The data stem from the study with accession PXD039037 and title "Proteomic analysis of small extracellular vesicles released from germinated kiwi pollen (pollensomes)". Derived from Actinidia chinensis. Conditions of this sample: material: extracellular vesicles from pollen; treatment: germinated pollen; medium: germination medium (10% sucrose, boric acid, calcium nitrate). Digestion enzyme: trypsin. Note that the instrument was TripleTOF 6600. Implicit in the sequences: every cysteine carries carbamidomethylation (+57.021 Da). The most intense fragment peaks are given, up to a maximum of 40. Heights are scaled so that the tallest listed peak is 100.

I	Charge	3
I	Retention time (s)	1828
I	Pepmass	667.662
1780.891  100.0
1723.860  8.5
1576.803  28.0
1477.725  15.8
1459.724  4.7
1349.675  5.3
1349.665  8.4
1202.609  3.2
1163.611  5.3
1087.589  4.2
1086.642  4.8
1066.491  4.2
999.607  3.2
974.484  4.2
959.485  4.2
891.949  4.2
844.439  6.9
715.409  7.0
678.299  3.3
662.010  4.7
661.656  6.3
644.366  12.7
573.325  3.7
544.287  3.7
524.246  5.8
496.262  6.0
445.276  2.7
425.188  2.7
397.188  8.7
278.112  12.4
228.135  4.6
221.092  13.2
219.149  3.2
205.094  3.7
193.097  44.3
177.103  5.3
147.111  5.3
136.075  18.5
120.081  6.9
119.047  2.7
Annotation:
| m/z | ion |
|---|---|
| 147.11 | y1 +K |
| 445.28 | y4 +NAI |
| 573.33 | y5 +Q |
| 644.37 | y6 +A |
| 715.41 | y7 +A |
| 844.44 | y8 +E |
| 959.49 | y9 +D |
| 1087.59 | y10 +K |
| 544.29 | y10++ |
| 1202.61 | y11 +D |
| 1349.67 | y12 +F |
| 1477.73 | y13 +Q |
| 1576.80 | y14 +V |
| 1723.86 | y15 +F |
| 1780.89 | y16 +G |
| 221.09 | b2 +GY |
| 278.11 | b3 +G |
| 425.19 | b4 +F |
| 524.25 | b5 +V |
| 1459.72 | y13-H2O |
| 193.10 | a2 |
| 397.19 | a4 |
| 661.66 | p-H2O+++ |
| 228.14 | internal VQ |
| 120.08 | F immonium |
| 136.08 | Y immonium |
Best hit: GYGFVQFDKDEAAQNAIK
Confidence: confident, 99%
Close rivals: nothing close
Mods: none
Theoretical neutral mass: 1999.9640 Da
Explained intensity: 85%
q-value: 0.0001
From protein: Polyadenylate-binding protein like (CEY00_Acc04954, A0A2R6RNT6)
Protein's organism: Actinidia chinensis
Precursor neutral mass: 1999.964 Da
Order taken from the database: G1-Y2, N15-I17